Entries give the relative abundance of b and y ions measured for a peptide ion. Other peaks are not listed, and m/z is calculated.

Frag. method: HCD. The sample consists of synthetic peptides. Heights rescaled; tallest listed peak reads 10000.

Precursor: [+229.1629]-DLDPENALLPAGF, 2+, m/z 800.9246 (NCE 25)
223.108 <200> y2+
294.145 <300> y3+
345.197 <200> b1+
391.198 <10000> y4+
504.282 <900> y5+
573.308 <1100> b3+
799.404 <200> b5+
913.446 <200> b6+
984.484 <1000> b7+
1097.568 <2000> b8+
1210.652 <7700> b9+

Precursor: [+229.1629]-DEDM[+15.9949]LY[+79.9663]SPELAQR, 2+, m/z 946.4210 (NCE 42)
175.119 <6001> y1+
303.178 <1600> y2+
345.197 <6299> b1+
374.215 <2300> y3+
474.240 <2500> b2+
487.299 <4600> y4+
589.267 <10000> b3+
616.341 <200> y5+
713.394 <3000> y6+
736.302 <800> b4+
800.426 <1500> y7+
849.386 <600> b5+
1043.456 <400> y8+
1092.416 <200> b6+
1156.540 <600> y9+

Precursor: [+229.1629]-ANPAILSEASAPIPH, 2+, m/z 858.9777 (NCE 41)
156.077 <10000> y1+
253.130 <5098> y2+
301.207 <1700> b1+
415.250 <2700> b2+
463.266 <100> y4+
512.303 <500> b3+
583.340 <3799> b4+
696.424 <3701> b5+
809.508 <1400> b6+
896.540 <600> b7+
1025.583 <600> b8+
1096.620 <400> b9+
1183.652 <500> b10+
1254.689 <100> b11+

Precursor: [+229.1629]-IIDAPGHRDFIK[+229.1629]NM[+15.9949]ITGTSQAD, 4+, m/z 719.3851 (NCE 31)
134.045 <4119> y1+
205.082 <5884> y2+
333.140 <294> y3+
343.254 <1177> b1+
456.338 <294> b2+
545.322 <588> b8++
571.365 <8237> b3+
602.835 <1177> b9++
608.029 <1177> b12+++
642.402 <1177> b4+
646.044 <2059> b13+++
695.056 <6177> b14+++
732.750 <6763> b15+++
732.912 <588> b11++
766.433 <5586> b16+++
785.440 <5293> b17+++
819.123 <6177> b18+++
848.133 <5884> b19+++
890.819 <10000> b20+++
914.498 <588> b21+++

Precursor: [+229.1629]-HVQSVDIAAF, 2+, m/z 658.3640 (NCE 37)
166.086 <1500> y1+
237.123 <700> y2+
367.229 <1500> b1+
390.732 <300> b5++
448.245 <10000> b6++
466.298 <1801> b2+
504.787 <200> b7++
575.825 <100> b9++
594.356 <1899> b3+
681.388 <1100> b4+
780.457 <700> b5+
895.484 <7998> b6+
1008.568 <600> b7+
1079.605 <400> b8+

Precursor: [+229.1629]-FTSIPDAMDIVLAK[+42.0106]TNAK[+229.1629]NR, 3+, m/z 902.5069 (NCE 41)
175.119 <1500> y1+
289.162 <500> y2+
377.239 <2500> b1+
478.286 <1801> b2+
565.318 <8301> b3+
587.349 <1000> y8++
643.891 <700> y9++
646.420 <400> y3+
678.402 <10000> b4+
693.425 <600> y10++
717.457 <600> y4+
749.967 <600> y11++
831.500 <1100> y5+
890.482 <3000> b6+
932.547 <1600> y6+
961.519 <1700> b7+
1014.559 <500> y16++
1102.653 <1899> y7+
1173.690 <2800> y8+
1207.587 <2800> b9+
1286.774 <2100> y9+
1385.843 <900> y10+

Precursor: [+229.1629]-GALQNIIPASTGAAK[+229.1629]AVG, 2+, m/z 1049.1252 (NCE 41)
287.192 <1400> b1+
358.229 <4199> b2+
471.313 <3401> b3+
599.371 <4099> b4+
603.403 <1400> y4+
674.440 <1100> y5+
713.414 <10000> b5+
745.477 <700> y6+
802.498 <800> y7+
826.498 <5098> b6+
903.546 <500> y8+
926.556 <400> b15++
939.582 <2300> b7+
990.578 <400> y9+
1061.615 <200> y10+
1158.668 <2600> y11+
1271.752 <500> y12+

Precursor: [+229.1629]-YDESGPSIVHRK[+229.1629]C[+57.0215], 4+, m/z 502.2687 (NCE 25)
179.048 <300> y1+
310.183 <100> y5+++
346.707 <300> y3++
347.878 <200> y6+++
393.234 <200> b1+
409.239 <10000> y8+++
415.237 <1100> y4++
428.247 <4299> y9+++
457.257 <1500> y10+++
464.771 <2500> y5++
500.271 <300> y11+++
508.260 <2100> b2+
521.313 <2700> y6++
564.829 <5098> y7++
610.009 <200> b12+++
613.355 <9502> y8++
637.303 <3601> b3+
641.866 <4700> y9++
685.382 <1700> y10++
724.335 <2200> b4+
781.357 <4099> b5+

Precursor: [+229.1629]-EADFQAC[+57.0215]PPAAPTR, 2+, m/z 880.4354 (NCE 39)
175.119 <2600> y1+
276.167 <200> y2+
355.203 <300> y7++
359.213 <5200> b1+
373.219 <2500> y3+
430.250 <2000> b2+
444.257 <1500> y4+
515.294 <400> y5+
545.277 <10000> b3+
612.346 <900> y6+
709.399 <5000> y7+
820.404 <3201> b5+
869.430 <1200> y8+
891.441 <2400> b6+
940.467 <1300> y9+
1051.472 <2400> b7+
1068.526 <700> y10+
1215.594 <2700> y11+
1316.614 <100> b10+
1330.621 <500> y12+
1387.651 <100> b11+
1401.658 <800> y13+